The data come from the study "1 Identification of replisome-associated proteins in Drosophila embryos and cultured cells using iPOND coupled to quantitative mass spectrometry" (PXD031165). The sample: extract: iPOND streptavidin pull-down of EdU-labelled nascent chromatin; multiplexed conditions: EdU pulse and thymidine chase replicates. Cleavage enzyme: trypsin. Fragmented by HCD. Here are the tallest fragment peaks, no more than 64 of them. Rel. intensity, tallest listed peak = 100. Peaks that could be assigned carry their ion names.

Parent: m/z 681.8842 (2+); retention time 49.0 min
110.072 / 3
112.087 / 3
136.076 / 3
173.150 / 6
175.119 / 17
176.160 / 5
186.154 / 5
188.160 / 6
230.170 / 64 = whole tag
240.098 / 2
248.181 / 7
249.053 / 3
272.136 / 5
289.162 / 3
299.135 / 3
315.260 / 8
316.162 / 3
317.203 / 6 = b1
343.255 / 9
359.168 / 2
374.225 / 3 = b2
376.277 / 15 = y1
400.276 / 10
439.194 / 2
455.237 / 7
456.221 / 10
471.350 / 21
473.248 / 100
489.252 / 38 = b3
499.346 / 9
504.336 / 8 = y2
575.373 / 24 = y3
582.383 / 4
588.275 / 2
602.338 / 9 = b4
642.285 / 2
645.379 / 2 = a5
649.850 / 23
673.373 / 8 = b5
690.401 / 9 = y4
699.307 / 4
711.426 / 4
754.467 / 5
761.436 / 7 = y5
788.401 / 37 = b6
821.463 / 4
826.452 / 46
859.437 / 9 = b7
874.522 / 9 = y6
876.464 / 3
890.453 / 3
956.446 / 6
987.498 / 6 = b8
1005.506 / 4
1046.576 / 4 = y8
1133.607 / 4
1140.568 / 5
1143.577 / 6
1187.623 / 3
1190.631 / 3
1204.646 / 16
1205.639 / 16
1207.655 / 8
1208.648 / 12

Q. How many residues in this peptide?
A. It contains 9 residues.

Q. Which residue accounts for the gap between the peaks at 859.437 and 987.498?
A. That is a gap of 128.061, so it matches glutamine (Q) (residue mass 128.059).

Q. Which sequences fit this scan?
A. [TMT6plex]-SGDLADAQK[TMT6plex]
Est. probability: 0.99
Alternatives: none

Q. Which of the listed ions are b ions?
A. b1, b2, b3, b4, b5, b6, b7 and b8.

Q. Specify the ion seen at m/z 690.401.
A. m/z 690.401 = y4; the last 4 residues (DAQK), charge 1+.